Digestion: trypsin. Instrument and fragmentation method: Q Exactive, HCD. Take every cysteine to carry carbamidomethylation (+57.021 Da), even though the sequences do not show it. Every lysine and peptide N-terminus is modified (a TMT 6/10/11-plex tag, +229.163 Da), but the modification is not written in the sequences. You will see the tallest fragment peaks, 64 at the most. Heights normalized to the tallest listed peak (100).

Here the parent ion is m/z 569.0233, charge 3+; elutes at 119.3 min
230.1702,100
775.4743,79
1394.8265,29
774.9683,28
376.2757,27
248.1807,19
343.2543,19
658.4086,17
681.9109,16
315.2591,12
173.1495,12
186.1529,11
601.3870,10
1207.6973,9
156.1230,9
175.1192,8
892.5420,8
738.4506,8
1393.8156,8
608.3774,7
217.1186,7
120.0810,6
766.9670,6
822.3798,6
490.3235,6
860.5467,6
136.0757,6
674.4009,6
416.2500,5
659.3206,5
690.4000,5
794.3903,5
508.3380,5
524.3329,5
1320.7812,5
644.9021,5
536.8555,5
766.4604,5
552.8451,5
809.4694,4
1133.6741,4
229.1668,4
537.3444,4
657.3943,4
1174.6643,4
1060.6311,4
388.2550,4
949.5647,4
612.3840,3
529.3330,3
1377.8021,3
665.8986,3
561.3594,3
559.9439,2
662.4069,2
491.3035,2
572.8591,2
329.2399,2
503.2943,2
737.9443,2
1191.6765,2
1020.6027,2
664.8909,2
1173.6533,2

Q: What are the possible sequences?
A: IFAEKGPQK, almost certain

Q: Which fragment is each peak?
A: 230.1702: tag ion | 376.2757: y1 | 343.2543: b1 | 658.4086: y4 | 681.9109: y8 2+ | 315.2591: a1 | 601.3870: y3 | 608.3774: y7 2+ | 120.0810: immonium F | 490.3235: b2 | 690.4000: b4 | 508.3380: y5 2+ | 524.3329: b5 2+ | 552.8451: b6 2+ | 561.3594: b3 | 662.4069: a4 | 572.8591: y6 2+

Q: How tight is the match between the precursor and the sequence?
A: -3.6 ppm, based on a calculated m/z of 569.0254.

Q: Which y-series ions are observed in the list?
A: y1, y3, y4, y5, y6, y7 and y8.